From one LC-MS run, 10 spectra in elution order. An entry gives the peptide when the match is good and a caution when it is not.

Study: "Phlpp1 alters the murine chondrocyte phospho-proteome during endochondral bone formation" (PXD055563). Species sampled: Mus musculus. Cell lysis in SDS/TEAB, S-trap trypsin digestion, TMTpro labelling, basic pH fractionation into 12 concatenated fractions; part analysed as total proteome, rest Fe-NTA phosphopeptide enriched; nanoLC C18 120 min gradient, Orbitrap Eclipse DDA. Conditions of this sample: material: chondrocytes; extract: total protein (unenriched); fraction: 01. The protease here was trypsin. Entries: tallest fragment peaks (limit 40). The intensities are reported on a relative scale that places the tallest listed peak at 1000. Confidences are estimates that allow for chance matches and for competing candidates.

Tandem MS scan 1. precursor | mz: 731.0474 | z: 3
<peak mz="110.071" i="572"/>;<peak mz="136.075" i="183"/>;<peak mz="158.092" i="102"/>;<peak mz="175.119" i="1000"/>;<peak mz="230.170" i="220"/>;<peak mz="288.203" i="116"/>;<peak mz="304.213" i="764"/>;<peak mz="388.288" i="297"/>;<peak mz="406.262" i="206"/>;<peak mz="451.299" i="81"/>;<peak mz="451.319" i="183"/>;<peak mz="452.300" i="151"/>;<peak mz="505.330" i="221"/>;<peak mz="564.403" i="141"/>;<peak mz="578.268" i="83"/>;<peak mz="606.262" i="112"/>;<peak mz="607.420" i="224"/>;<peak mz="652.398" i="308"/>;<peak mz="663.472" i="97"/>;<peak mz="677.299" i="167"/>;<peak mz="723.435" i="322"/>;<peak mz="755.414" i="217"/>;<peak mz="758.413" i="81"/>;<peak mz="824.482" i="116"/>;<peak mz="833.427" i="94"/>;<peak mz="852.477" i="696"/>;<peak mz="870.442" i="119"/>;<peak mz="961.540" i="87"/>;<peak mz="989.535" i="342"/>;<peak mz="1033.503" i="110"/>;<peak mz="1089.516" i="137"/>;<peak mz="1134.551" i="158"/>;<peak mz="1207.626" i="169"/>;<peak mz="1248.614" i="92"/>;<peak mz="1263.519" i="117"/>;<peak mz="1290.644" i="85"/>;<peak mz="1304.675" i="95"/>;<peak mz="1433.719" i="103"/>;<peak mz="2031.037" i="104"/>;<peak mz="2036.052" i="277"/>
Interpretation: (+304.21)-TVFAEHISDEC(+47.98)K(+304.21)R [90%]
Modified residues: a TMTpro tag on the N-terminus, trioxidation on C11 and a TMTpro tag on K12
Bond coverage: 11 of 12
Protein match: Large ribosomal subunit protein uL3 (Rpl3, P27659)
Stretches of unproven order: S8-D9
Assigned peaks: 110.07 (Imm-H); 158.09 (y1-17); 175.12 (y1); 304.21 (y2(2+)); 406.26 (b1); 505.33 (b2); 607.42 (y2); 652.40 (b3); 723.44 (b4); 758.41 (y3); 824.48 (a5); 852.48 (b5); 961.54 (a6); 989.54 (b6); 1089.52 (y6); 1304.68 (b9); 1433.72 (b10)

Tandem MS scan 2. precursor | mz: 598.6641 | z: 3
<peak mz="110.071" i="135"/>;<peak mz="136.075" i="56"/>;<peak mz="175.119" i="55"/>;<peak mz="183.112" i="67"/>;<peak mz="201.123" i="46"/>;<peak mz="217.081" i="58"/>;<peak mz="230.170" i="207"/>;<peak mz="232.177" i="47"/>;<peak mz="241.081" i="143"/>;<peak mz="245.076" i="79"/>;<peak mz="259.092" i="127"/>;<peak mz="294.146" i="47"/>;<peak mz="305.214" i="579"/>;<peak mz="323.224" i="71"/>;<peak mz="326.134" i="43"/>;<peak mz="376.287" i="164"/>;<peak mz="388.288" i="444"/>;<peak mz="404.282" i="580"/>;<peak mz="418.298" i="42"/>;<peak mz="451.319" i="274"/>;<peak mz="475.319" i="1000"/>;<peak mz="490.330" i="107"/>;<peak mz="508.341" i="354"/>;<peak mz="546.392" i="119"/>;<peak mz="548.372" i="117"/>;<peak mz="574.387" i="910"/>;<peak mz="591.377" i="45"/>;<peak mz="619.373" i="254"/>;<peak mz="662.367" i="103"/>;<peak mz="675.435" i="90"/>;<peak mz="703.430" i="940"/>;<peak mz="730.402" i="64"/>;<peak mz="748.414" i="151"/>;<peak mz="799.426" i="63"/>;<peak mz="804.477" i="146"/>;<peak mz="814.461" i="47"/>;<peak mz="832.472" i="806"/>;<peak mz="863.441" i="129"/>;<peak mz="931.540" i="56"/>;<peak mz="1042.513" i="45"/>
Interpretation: (+304.21)-VAVEEVDEE(-18.01)GK(+304.21) [70%] / (+304.21)-VAVEEVDE(-18.01)EGK(+304.21) [20%]
The site of the modification is ambiguous.
Protein match: Prelamin-A/C (Lmna, P48678)
Assigned peaks (best match): 217.08 (internal DE-28); 241.08 (internal EE(-18.01)); 245.08 (internal DE); 259.09 (internal EE); 305.21 (cleaved tag); 376.29 (a1); 404.28 (b1); 451.32 (y1); 475.32 (b2); 490.33 (y2-18); 508.34 (y2); 546.39 (a3); 574.39 (b3); 619.37 (y3); 675.44 (a4); 703.43 (b4); 730.40 (y4-18); 748.41 (y4); 804.48 (a5); 814.46 (b5-18); 832.47 (b5); 863.44 (y5); 931.54 (b6)

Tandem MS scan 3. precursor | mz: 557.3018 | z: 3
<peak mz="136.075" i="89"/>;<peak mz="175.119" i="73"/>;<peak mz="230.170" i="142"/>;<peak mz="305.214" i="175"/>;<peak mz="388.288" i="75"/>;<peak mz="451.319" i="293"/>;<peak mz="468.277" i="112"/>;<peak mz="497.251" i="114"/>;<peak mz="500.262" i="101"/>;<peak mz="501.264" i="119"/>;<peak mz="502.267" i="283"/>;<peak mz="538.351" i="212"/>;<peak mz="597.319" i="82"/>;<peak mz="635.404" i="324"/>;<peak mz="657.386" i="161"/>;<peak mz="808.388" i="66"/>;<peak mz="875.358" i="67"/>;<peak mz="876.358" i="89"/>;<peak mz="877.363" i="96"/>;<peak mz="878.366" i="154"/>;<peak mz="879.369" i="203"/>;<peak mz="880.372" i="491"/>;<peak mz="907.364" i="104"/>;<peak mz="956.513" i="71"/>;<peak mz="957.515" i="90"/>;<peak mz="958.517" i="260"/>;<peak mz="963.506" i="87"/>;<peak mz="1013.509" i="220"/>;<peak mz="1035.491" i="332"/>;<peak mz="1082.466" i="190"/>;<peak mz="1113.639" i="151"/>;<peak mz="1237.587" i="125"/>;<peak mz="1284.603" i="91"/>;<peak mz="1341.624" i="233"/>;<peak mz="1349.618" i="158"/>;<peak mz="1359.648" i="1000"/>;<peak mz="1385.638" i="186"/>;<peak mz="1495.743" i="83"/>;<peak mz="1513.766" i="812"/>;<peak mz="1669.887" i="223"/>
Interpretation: (+304.21)-YESLTDPSK(+304.21), carrying a sodium ion in place of a proton (+21.982 Da) at an undetermined site [90%]
Assigned peaks: 136.08 (Imm-Y); 305.21 (cleaved tag); 451.32 (y1); 468.28 (b1); 538.35 (y2); 597.32 (b2); 635.40 (y3); 1035.49 (b6); 1669.89 (precursor)

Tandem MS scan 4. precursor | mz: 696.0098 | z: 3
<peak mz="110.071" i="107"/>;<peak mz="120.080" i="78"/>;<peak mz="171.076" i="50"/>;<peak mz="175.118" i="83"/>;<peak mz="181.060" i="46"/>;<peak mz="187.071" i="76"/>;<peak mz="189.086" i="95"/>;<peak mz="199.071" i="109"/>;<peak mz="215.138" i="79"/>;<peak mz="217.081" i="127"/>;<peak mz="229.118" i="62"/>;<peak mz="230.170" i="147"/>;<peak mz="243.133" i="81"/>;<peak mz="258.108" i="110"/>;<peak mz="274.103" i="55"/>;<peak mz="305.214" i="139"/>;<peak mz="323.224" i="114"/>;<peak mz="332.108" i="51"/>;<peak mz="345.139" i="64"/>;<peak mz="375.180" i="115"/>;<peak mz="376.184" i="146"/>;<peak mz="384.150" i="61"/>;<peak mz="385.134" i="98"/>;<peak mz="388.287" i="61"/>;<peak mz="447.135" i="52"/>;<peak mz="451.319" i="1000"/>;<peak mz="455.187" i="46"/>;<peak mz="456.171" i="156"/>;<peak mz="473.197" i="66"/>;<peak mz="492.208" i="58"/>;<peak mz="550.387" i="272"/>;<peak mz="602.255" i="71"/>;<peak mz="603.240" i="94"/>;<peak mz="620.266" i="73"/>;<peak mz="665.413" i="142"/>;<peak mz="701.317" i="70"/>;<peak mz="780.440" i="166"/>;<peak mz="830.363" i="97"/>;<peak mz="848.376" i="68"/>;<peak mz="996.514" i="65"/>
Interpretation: QSGEAFVELESEDDVK(+304.21) [99%]
Modified residues: a TMTpro tag on K16
Bond coverage: 8 of 15
Protein match: Heterogeneous nuclear ribonucleoprotein F (Hnrnpf, Q9Z2X1)
Stretches of unproven order: Q1-A5, V7-E8, L9-E10, S11-E12
Assigned peaks: 120.08 (Imm-F); 187.07 (internal GE); 189.09 (internal ES-28); 199.07 (b2-17); 215.14 (internal EL-28); 217.08 (internal ES); 229.12 (internal VE); 243.13 (internal EL); 258.11 (internal GEA); 274.10 (internal SGE); 305.21 (cleaved tag); 332.11 (internal SED); 345.14 (internal SGEA); 376.18 (internal FVE); 384.15 (b4-18); 385.13 (b4-17); 447.14 (internal SEDD); 451.32 (y1); 455.19 (b5-18); 456.17 (b5-17); 473.20 (b5); 550.39 (y2); 602.26 (b6-18); 603.24 (b6-17); 620.27 (b6); 665.41 (y3); 701.32 (b7-18); 780.44 (y4); 830.36 (b8-18); 848.38 (b8); 996.51 (y6)

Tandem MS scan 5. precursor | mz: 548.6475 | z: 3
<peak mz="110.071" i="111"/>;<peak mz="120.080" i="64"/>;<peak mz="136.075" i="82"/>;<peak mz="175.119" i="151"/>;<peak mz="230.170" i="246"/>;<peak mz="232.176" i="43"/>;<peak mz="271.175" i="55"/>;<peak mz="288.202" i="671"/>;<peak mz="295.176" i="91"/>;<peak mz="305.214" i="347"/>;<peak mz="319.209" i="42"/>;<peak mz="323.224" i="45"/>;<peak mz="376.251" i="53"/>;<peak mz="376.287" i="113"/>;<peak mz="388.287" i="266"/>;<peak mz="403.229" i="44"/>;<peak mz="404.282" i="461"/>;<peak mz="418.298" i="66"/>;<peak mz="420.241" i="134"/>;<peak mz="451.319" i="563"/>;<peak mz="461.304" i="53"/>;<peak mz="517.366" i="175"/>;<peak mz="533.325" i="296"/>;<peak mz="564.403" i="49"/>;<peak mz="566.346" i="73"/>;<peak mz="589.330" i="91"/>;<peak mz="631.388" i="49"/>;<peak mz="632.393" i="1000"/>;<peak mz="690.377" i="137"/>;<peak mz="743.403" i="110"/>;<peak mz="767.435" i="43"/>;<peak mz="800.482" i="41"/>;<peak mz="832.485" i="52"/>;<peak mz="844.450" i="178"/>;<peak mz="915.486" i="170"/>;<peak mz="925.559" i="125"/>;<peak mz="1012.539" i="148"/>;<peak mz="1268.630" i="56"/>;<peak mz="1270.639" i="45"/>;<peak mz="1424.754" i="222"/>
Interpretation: (+304.21)-VIDPAT(-18.01)ATSVDLR [75%] / (+304.21)-VIDPATAT(-18.01)SVDLR [5%]
The site of the modification is ambiguous.
Assigned peaks (best match): 175.12 (y1); 271.18 (y2-17); 288.20 (y2); 305.21 (cleaved tag); 376.29 (a1); 403.23 (y3); 404.28 (b1); 517.37 (b2); 589.33 (y5); 632.39 (b3); 690.38 (y6); 743.40 (y7-18); 800.48 (b5); 844.45 (y8); 915.49 (y9); 1012.54 (y10)

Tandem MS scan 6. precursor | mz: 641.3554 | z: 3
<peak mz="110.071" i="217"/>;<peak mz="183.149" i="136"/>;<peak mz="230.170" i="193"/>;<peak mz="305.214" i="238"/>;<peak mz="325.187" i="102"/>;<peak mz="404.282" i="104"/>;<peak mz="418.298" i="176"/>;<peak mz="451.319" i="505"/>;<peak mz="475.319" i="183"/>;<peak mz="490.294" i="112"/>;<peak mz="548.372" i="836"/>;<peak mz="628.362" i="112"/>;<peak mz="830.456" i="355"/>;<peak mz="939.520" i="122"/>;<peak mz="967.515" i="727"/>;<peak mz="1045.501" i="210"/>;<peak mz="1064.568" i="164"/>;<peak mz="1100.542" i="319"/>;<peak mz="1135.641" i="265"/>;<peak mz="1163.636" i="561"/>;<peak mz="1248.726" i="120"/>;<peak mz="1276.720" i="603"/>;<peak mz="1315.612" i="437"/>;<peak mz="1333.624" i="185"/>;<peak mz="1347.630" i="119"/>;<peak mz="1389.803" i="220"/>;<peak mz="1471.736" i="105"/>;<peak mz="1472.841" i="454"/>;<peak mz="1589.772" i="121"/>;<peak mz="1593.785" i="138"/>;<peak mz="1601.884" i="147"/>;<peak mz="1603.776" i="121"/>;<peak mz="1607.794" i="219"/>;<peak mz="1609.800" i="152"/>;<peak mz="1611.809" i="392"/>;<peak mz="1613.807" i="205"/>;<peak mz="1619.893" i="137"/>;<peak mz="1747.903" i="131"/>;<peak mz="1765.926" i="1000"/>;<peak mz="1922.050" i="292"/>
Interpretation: no reliable match

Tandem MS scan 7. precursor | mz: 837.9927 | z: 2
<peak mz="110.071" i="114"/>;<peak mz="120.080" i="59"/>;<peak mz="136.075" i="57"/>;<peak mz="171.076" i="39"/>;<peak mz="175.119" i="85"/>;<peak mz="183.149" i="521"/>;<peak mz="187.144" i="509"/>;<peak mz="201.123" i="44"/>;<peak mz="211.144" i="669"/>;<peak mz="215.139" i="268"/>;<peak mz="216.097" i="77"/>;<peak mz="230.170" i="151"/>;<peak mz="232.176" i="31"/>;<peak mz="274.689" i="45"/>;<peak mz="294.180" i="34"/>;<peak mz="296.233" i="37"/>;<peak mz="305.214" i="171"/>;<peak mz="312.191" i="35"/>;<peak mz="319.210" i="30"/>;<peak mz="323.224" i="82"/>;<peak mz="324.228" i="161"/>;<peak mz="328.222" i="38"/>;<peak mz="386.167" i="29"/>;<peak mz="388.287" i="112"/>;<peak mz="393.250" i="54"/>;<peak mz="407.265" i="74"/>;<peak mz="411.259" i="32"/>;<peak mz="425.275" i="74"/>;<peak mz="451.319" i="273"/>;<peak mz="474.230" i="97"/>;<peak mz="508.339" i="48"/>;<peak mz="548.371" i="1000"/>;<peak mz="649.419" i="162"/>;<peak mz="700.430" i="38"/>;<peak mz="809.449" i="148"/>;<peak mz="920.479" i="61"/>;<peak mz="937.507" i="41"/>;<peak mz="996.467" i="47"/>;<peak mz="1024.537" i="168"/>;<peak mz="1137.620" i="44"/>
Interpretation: TIIPLISQC(+57.02)TPK(+304.21) [99%]
Modified residues: carbamidomethylation on C9 and a TMTpro tag on K12
Bond coverage: 10 of 11
Protein match: Malate dehydrogenase, mitochondrial (Mdh2, P08249)
Stretches of unproven order: T1-I2
Assigned peaks: 183.15 (internal IP-28); 187.14 (a2); 201.12 (internal IS); 211.14 (internal IP); 215.14 (b2); 216.10 (internal SQ); 305.21 (cleaved tag); 324.23 (internal IIP); 328.22 (b3); 407.27 (b4-18); 411.26 (internal PLIS); 425.28 (b4); 451.32 (y1); 548.37 (y2); 649.42 (y3); 809.45 (y4); 920.48 (y5-17); 937.51 (y5); 1024.54 (y6); 1137.62 (y7)

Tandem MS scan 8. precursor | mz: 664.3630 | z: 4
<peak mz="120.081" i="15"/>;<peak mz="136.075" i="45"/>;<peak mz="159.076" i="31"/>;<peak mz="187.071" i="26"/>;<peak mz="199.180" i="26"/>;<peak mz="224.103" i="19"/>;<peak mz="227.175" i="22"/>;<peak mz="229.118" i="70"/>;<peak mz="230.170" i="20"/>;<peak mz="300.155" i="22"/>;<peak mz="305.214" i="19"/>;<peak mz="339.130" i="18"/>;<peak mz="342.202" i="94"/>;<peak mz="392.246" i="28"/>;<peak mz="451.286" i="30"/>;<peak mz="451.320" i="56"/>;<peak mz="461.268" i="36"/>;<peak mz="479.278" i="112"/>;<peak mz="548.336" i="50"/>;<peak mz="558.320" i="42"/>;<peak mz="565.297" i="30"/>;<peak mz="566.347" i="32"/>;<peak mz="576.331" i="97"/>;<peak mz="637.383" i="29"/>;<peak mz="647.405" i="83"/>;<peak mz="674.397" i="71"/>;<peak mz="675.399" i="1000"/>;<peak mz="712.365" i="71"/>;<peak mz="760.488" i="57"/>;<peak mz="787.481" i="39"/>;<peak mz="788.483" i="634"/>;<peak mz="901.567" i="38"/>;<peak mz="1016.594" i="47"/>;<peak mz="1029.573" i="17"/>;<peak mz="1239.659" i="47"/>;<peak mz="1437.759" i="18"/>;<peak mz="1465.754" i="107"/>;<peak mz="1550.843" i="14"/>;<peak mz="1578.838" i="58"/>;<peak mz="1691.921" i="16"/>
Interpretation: (+304.21)-RHPYFYAPELLYYAN(+0.98)K(+304.21) [90%]
Modified residues: a TMTpro tag on the N-terminus, deamidation on N15 and a TMTpro tag on K16
Bond coverage: 7 of 15
Protein match: Albumin (ALB, P02769)
Stretches of unproven order: R1-A7, P8-E9
Assigned peaks: 120.08 (Imm-F); 136.08 (Imm-Y); 305.21 (cleaved tag); 451.32 (y1); 548.34 (y2-18); 566.35 (y2); 637.38 (y3); 1239.66 (b7); 1437.76 (a9); 1465.75 (b9); 1550.84 (a10); 1578.84 (b10); 1691.92 (b11)

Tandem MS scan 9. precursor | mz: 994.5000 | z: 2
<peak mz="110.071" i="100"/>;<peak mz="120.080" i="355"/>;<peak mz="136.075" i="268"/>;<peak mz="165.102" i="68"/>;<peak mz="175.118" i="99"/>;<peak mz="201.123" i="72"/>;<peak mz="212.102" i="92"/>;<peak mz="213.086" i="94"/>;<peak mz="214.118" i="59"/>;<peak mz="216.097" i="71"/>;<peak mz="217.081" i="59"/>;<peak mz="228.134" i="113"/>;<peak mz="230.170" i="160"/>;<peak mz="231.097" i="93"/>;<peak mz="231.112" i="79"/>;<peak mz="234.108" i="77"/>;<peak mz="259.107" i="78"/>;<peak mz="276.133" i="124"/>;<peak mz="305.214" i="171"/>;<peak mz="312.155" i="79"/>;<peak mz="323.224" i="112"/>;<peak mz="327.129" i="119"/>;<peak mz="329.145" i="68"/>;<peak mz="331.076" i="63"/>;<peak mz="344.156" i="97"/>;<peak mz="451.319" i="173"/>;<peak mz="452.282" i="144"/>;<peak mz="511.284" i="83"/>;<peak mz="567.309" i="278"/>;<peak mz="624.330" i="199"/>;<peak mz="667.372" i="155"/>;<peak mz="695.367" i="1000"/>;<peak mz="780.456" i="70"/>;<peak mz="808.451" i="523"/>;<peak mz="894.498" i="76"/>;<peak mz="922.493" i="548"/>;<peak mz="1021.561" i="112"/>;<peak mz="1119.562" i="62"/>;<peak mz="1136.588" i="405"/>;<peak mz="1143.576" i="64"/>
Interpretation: (+304.21)-FDGALNVDLTEFQTN [99%]
Modified residues: a TMTpro tag on the N-terminus
Bond coverage: 9 of 14
Stretches of unproven order: L9-Q13, T14-N15
Assigned peaks: 120.08 (Imm-F); 213.09 (internal TE-18); 214.12 (internal NV); 216.10 (y2-18); 217.08 (y2-17); 228.13 (internal LN); 231.10 (internal TE); 234.11 (y2); 276.13 (internal FQ); 305.21 (cleaved tag); 329.15 (internal NVD); 344.16 (y3-18); 452.28 (b1); 567.31 (b2); 624.33 (b3); 667.37 (a4); 695.37 (b4); 780.46 (a5); 808.45 (b5); 894.50 (a6); 922.49 (b6); 1021.56 (b7); 1119.56 (b8-17); 1136.59 (b8)

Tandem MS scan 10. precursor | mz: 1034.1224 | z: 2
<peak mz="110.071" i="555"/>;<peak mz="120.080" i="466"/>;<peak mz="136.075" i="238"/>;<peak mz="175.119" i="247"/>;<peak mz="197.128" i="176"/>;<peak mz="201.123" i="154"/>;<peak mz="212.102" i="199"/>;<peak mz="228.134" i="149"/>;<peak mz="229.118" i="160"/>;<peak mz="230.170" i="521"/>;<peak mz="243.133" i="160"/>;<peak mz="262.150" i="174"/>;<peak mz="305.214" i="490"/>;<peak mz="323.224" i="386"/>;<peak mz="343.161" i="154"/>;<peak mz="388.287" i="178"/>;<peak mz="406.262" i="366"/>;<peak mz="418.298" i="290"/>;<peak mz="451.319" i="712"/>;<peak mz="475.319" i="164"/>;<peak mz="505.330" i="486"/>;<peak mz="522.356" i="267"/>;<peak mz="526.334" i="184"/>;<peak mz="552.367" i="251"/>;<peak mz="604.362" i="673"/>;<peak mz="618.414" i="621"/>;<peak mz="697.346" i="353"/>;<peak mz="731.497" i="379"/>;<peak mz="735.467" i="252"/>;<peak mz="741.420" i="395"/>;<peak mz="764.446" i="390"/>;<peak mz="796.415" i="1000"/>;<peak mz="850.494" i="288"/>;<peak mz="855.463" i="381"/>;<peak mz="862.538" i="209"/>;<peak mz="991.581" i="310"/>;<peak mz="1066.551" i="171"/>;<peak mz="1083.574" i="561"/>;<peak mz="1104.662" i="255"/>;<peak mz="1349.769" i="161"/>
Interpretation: (+304.21)-TVLIMELIN(+0.98)NVAK(+304.21) [98%]
Modified residues: a TMTpro tag on the N-terminus, deamidation on N9 and a TMTpro tag on K13
Bond coverage: 11 of 12
Protein match: ATP synthase F(1) complex catalytic subunit beta, mitochondrial (Atp5f1b, P56480)
Stretches of unproven order: N10-V11
Assigned peaks: 305.21 (cleaved tag); 343.16 (internal IN(+0.98)N); 406.26 (b1); 451.32 (y1); 505.33 (b2); 522.36 (y2); 618.41 (b3); 731.50 (b4); 735.47 (y4); 850.49 (y5); 862.54 (b5); 991.58 (b6); 1104.66 (b7)